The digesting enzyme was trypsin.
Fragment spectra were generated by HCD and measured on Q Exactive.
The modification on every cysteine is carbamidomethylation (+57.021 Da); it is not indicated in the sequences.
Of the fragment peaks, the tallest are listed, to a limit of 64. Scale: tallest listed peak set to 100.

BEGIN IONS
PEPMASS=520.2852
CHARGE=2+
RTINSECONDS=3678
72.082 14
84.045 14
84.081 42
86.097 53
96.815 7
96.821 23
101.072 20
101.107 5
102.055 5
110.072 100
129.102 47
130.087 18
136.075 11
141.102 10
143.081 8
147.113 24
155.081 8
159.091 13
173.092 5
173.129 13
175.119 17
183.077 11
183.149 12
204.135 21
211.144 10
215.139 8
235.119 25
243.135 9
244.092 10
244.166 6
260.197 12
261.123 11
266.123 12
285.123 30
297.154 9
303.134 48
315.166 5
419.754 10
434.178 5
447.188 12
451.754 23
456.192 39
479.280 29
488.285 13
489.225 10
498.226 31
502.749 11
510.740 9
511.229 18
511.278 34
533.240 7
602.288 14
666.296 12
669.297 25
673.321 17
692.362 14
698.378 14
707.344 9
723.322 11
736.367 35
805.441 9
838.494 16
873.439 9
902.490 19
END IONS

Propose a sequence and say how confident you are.
HPLVEGM[+15.9949]LK
Probability: 99%

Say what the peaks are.
- imm. H, 110.072
- imm. L/I, 86.097
- y1-H2O, 129.102
- imm. K-NH3, 84.081
- p-H2O++, 511.278
- b2, 235.119
- y1, 147.113
- y8++, 451.754
- y8, 902.490
- y1-NH3, 130.087
- y6, 692.362
- imm. E-H2O, 84.045
- imm. V, 72.082
- p-CH4SO++, 488.285
- EGM[+15.9949]L internal, 447.188
- y2, 260.197
- y8-CH4SO++, 419.754
- y5++, 297.154
- y7, 805.441
- imm. K, 101.107
- imm. E, 102.055

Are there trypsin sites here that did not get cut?
None present.

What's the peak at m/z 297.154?
The peak at m/z 297.154 comes from y5++, that is, the last 5 residues (EGMLK), charge 2+.

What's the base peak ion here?
Ion imm. H is the peak at m/z 110.072: the immonium ion of histidine.